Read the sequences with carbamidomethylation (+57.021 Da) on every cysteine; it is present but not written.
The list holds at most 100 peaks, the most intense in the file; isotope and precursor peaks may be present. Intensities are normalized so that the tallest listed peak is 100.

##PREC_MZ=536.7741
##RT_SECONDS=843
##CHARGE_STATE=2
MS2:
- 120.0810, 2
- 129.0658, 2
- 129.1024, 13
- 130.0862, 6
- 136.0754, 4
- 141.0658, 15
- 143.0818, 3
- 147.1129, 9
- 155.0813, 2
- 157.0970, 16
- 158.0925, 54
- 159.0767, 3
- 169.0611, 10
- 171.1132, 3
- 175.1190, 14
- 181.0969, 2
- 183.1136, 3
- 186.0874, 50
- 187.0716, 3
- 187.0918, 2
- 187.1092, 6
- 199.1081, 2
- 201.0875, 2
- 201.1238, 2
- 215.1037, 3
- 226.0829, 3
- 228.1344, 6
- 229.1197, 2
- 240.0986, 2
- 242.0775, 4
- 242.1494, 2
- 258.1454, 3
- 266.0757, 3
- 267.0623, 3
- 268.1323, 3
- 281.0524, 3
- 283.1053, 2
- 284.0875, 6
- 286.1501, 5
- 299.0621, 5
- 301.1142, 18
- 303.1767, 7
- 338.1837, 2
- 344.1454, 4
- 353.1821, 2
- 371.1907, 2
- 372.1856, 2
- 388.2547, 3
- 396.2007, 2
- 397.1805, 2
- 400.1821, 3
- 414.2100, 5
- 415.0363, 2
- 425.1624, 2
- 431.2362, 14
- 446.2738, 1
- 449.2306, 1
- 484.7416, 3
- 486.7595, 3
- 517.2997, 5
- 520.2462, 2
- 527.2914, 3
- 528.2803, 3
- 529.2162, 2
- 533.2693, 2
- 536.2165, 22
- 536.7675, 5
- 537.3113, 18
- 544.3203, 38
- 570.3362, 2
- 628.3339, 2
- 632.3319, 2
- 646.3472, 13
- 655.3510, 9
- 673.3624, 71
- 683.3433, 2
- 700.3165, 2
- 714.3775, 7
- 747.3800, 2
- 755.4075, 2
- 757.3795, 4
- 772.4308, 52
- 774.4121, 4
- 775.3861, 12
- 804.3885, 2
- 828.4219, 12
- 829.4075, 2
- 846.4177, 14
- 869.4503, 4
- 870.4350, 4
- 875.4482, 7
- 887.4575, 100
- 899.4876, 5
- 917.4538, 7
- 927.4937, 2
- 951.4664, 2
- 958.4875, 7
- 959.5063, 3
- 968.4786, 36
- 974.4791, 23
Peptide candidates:
* NADVELQQR (99%)
Modifications: none
Monoisotopic mass: 1071.5309 Da
Precursor error: +2.6 ppm
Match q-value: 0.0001
Fragment assignments:
y7: 887.4575
y5: 673.3624
a2: 158.0925
y6: 772.4308
b2: 186.0874
y4: 544.3203
b3: 301.1142
y3: 431.2362
y1: 175.1190
b2-NH3: 169.0611
y5-H2O: 655.3510
y2: 303.1767
y8: 958.4875
b3-NH3: 284.0875
int(DV-CO): 187.1092
y3-NH3: 414.2100
y2-NH3: 286.1501
y7-NH3: 870.4350
y7-H2O: 869.4503
int(DVE): 344.1454
y4-NH3: 527.2914
int(AD): 187.0716
int(DV): 215.1037
b4: 400.1821
int(AD-CO): 159.0767
b3-H2O: 283.1053
int(LQ): 242.1494
int(VE-CO): 201.1238
int(VE): 229.1197
a4: 372.1856
b2 iso1: 187.0918
y6-NH3: 755.4075
int(ELQ-H2O): 353.1821
int(ELQ): 371.1907

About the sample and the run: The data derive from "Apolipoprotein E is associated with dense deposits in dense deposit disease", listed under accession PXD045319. The sample under study is from Homo sapiens. Conditions of this sample: material: laser-microdissected glomeruli (FFPE kidney biopsy). Digestion protease: trypsin.